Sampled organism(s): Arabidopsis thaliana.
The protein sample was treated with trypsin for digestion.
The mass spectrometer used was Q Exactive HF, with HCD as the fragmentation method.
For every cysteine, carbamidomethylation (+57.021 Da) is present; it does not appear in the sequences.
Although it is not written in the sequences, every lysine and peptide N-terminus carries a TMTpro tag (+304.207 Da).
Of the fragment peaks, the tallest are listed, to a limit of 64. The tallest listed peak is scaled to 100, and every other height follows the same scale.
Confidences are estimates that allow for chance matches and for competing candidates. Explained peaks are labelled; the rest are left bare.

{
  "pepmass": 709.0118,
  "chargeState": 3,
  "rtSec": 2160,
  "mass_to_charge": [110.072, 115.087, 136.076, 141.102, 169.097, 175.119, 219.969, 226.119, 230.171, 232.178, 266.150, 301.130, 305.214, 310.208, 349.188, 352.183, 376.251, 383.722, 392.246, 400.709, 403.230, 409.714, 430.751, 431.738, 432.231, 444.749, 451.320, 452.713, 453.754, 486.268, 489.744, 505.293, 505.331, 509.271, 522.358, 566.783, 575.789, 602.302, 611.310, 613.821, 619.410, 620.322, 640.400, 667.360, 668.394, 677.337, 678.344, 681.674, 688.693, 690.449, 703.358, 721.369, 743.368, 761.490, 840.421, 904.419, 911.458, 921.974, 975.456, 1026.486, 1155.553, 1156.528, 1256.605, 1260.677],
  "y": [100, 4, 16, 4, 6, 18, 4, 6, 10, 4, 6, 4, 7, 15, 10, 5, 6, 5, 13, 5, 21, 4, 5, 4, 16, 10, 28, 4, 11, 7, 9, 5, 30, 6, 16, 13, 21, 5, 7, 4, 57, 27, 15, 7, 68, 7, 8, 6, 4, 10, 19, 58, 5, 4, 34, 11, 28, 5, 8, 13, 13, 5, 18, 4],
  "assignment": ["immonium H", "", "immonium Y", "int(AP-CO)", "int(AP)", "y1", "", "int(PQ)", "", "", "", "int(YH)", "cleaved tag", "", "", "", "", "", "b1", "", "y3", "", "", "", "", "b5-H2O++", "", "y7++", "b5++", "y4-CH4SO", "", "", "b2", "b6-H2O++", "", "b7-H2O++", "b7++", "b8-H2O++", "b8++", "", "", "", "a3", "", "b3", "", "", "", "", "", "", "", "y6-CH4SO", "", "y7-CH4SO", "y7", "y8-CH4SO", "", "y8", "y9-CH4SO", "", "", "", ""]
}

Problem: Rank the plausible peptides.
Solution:
1. SLYHTEDAPQEM(+15.99)VER (99%)